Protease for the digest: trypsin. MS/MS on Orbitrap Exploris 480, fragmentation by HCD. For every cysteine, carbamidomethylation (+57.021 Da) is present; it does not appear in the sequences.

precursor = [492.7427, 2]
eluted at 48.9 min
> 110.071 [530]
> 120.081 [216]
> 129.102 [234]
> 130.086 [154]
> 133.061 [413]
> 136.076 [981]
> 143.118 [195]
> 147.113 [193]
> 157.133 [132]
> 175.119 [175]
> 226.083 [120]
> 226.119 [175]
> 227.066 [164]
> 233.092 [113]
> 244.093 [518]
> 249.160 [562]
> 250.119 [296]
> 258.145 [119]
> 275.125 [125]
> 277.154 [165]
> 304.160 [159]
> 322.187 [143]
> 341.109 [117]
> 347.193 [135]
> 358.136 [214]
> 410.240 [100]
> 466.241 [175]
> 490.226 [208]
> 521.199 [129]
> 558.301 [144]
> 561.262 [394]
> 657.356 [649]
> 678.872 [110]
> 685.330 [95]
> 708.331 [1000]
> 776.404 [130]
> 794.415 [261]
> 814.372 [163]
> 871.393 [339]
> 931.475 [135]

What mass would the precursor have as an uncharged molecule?
Computed: 983.471 Da. Method: (m/z − 1.00728) × 2.

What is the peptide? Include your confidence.
IYFAGEER
Conf.: 0.99
Next best: n/a

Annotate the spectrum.
ion	m/z
y6+	708.331
imm(Y)	136.076
a2+	249.160
y5+	561.262
y7+	871.393
imm(F)	120.081
y4+	490.226
y1+	175.119
b2+	277.154
y2+	304.160

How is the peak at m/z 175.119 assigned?
Assignment for m/z 175.119: y1+, i.e. the last residue (R), charge 1+.

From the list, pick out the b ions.
b2.